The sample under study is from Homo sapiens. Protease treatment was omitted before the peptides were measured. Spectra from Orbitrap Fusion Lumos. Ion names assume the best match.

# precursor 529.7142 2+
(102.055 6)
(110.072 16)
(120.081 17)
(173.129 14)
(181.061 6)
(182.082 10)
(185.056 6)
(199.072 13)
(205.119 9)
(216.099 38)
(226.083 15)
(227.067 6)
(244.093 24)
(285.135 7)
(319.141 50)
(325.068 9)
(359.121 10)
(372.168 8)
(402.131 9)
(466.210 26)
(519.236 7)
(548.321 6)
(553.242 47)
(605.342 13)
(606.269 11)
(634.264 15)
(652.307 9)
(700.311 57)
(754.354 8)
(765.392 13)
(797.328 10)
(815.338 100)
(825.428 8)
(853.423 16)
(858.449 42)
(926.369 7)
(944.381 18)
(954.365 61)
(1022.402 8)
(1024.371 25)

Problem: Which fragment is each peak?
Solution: y1 182.082; y2 319.141; y3 466.210; y4 553.242; y5 700.311; y6 815.338; y7 944.381; b2 244.093; b3 359.121; y6-18 797.328; y7-18 926.369; b2-18 226.083; b2-17 227.067; a2 216.099; int FH 285.135; int SFH 372.168; int FSFH 519.236; imm E 102.055; imm H 110.072; imm F 120.081

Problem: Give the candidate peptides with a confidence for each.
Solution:
#1 NEDFSFHY	99%